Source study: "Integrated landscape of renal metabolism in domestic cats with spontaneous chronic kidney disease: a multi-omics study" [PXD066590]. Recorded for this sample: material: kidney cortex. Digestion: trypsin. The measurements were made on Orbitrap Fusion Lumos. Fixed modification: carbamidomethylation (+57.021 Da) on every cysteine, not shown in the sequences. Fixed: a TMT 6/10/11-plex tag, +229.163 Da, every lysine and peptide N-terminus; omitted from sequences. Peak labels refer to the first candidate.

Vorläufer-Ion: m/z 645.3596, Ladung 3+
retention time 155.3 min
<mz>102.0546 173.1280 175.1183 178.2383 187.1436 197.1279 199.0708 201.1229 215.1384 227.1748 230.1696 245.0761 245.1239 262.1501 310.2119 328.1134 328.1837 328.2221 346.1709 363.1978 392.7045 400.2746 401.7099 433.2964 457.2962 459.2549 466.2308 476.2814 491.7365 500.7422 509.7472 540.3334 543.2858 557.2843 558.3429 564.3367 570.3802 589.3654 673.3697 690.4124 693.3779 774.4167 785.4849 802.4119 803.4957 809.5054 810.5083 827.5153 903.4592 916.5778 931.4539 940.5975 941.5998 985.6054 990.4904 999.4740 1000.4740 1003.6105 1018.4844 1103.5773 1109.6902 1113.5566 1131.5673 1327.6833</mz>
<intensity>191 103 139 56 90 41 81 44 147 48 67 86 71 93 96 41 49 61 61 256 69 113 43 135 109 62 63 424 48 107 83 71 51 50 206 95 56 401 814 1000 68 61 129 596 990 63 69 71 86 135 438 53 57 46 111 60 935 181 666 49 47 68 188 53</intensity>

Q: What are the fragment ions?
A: 175.1183 [y1 +R], 262.1501 [y2 +S], 363.1978 [y3 +T], 476.2814 [y4 +L], 589.3654 [y5 +L], 690.4124 [y6 +T], 803.4957 [y7 +L], 916.5778 [y8 +I], 1003.6105 [y9 +S], 400.2746 [b2 +GL], 457.2962 [b3 +G], 558.3429 [b4 +T], 673.3697 [b5 +D], 802.4119 [b6 +E], 931.4539 [b7 +E], 1018.4844 [b8 +S], 1131.5673 [b9 +I], 245.1239 [y2-NH3], 346.1709 [y3-NH3], 459.2549 [y4-NH3], 785.4849 [y7-H2O], 985.6054 [y9-H2O], 540.3334 [b4-H2O], 1000.4740 [b8-H2O], 1113.5566 [b9-H2O], 1327.6833 [b11-H2O], 774.4167 [a6], 903.4592 [a7], 990.4904 [a8], 1103.5773 [a9], 173.1280 [internal-SI-CO], 187.1436 [internal-LT-CO], 197.1279 [internal-LT-H2O], 201.1229 [internal-SI], 215.1384 [internal-LT], 227.1748 [internal-IL], 245.0761 [internal-DE], 310.2119 [internal-ILT-H2O], 328.2221 [internal-ILT], 102.0546 [immonium E], 230.1696 [intact tag]

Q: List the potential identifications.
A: GLGTDEESILTLLTSR (0.99)
Likely co-fragmented peptide: IQVLGSLVSLEMGK, 3+, precursor 644.73. Ions: 433.2964 [y2], 564.3367 [y3], 570.3802 [b3], 693.3779 [y4], 827.5153 [b6], 940.5975 [b7]